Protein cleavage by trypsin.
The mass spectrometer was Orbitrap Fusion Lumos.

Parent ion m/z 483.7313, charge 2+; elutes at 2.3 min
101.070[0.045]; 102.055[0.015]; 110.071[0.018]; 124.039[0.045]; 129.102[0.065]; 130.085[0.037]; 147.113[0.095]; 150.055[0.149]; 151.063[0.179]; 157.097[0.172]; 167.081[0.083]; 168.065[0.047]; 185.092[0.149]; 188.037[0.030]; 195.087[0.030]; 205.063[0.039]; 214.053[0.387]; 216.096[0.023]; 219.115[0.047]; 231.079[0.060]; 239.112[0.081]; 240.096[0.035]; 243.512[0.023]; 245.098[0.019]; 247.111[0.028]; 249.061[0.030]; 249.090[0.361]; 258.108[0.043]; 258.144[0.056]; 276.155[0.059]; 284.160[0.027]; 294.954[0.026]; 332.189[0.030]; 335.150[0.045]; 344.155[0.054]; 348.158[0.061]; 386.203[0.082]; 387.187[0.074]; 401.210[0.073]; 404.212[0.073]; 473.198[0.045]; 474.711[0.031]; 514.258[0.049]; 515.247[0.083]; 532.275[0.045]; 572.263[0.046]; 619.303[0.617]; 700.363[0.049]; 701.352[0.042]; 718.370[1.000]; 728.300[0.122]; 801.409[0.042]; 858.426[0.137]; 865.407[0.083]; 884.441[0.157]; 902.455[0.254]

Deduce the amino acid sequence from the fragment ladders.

The uncharged mass of the precursor at m/z 483.7313 (2+) is 965.448 Da.

The y-ion series, read from the C-terminus, with a start of 19.018 (water plus a proton):
y1 147.113: +128.095 = K
y2 276.155: +129.042 = E
y3 404.212: +128.057 = Q
y4 532.275: +128.063 = Q
y5 619.303: +87.028 = S
y6 718.370: +99.067 = V
y7 865.407: +147.037 = M(+15.99)
Gap between the last y ion and the whole peptide (MH+): 101.05 = T

The b-ion series, read from the N-terminus, with a start of 1.007 (one proton):
b2 249.090: +248.083 = maybe M(+15.99) + T; order not shown
b3 348.158: +99.068 = V

Record: peptide TM(ox)VSQQEK, matched; mass 965.449 Da, calculated.

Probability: 0.99
Fragment annotation: 101.070 [Imm-Q], 102.055 [Imm-E], 129.102 [y1-H2O], 130.085 [y1-NH3], 147.113 [y1], 185.092 [b2-CH4SO], 216.096 [internal SQ], 219.115 [internal M(ox)V-CO], 231.079 [b2-H2O], 240.096 [internal QE-H2O], 247.111 [internal M(ox)V], 249.090 [b2], 258.108 [internal QE], 258.144 [y2-H2O], 276.155 [y2], 284.160 [b3-CH4SO], 344.155 [internal SQQ], 348.158 [b3], 386.203 [y3-H2O], 387.187 [y3-NH3], 404.212 [y3], 473.198 [internal SQQE], 514.258 [y4-H2O], 515.247 [y4-NH3], 532.275 [y4], 619.303 [y5], 700.363 [y6-H2O], 718.370 [y6], 801.409 [y7-CH4SO], 865.407 [y7]